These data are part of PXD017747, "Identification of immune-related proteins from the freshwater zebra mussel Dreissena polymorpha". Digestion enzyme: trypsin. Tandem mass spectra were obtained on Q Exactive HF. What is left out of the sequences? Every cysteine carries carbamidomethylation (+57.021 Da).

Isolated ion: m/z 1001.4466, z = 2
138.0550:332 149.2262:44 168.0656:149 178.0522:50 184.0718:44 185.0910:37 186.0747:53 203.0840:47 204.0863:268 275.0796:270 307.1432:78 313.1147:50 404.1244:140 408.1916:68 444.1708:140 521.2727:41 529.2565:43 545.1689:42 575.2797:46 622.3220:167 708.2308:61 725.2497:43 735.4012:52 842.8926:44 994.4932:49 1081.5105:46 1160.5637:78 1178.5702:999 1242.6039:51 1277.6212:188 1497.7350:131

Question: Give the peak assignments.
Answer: {"307.1432": "y2", "408.1916": "y3", "521.2727": "y4", "622.3220": "y5", "735.4012": "y6", "994.4932": "y9", "1081.5105": "y10", "1178.5702": "y11", "1277.6212": "y12", "1497.7350": "y14", "275.0796": "b2", "404.1244": "b3", "725.2497": "b6", "1160.5637": "y11-H2O", "545.1689": "b5-NH3", "708.2308": "b6-NH3", "185.0910": "int. PS", "444.1708": "int. PSSGD"}

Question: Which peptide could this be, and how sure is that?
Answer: NCETGYVPSSGDITLTCK (near certain, 99%)